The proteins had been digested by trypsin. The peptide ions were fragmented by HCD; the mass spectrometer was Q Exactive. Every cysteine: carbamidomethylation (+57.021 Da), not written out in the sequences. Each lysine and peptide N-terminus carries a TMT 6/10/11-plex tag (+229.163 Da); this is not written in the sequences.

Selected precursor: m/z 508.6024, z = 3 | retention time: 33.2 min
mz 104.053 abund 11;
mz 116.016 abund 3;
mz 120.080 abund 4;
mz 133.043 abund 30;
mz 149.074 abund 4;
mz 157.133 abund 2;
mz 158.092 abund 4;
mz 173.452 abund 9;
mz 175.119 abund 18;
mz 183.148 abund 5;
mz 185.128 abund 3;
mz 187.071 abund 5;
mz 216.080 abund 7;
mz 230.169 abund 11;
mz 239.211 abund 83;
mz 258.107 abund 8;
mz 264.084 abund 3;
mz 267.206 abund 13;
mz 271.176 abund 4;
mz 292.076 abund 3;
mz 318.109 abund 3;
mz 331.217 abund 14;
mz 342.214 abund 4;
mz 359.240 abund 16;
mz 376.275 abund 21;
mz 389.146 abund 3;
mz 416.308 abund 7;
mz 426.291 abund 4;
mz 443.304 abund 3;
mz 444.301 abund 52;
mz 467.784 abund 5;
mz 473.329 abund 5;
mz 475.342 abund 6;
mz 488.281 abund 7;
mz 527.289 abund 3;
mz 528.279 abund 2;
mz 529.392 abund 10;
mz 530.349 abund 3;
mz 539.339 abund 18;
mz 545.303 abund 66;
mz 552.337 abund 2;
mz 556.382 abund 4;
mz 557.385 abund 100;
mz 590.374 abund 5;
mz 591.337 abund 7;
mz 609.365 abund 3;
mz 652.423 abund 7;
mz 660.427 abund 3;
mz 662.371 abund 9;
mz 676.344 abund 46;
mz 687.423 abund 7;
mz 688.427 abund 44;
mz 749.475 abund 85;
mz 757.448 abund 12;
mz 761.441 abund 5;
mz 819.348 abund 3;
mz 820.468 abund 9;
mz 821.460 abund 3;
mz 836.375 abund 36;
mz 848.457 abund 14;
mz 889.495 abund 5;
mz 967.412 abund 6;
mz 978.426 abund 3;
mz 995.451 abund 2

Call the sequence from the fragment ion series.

The 3+ precursor ion, m/z 508.6024, has neutral mass 1522.785 Da.

y ions in order from the C-terminus, measured from water plus a proton (19.018):
y1 175.119: +156.101 = R
y3 359.240: +184.121 = a gap (could be A + L/I, in either order)
y4 488.281: +129.041 = E
y5 545.303: +57.022 = G
y6 676.344: +131.041 = M
y7 836.375: +160.031 = C(+57.02)
y8 967.412: +131.037 = M
From the final y ion to the whole peptide (MH+): 556.38 = a gap, left open

b series | from N-terminus | start H+ (1.007):
b1 331.217: +330.210 = T with the terminal +229.16
b2 444.301: +113.084 = L/I
b3 557.385: +113.084 = L/I
b4 688.427: +131.042 = M
b5 848.457: +160.030 = C(+57.02)

Sequence with mass gaps: TLLMCMGE<gap 184.121>R. Mass does not tell L from I, so L stands for either.

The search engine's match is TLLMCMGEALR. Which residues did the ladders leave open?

- AL: calculated 184.121, observed 184.121
The whole peptide comes to 1522.787 Da, against 1522.785 measured.

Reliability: 0.99
What each peak is: 104.053 M immonium; 133.043 C(cam) immonium; 157.133 int AL-CO; 158.092 y1-NH3; 175.119 y1; 185.128 int AL; 187.071 int GE; 230.169 whole tag; 258.107 int GEA; 264.084 int MC-CO; 271.176 y2-NH3; 292.076 int MC; 318.109 int MGE; 331.217 b1; 342.214 y3-NH3; 359.240 y3; 389.146 int MGEA; 416.308 a2; 426.291 b2-H2O; 444.301 b2; 488.281 y4; 527.289 y5-H2O; 528.279 y5-NH3; 529.392 a3; 545.303 y5; 557.385 b3; 660.427 a4; 676.344 y6; 688.427 b4; 819.348 y7-NH3; 836.375 y7; 848.457 b5; 967.412 y8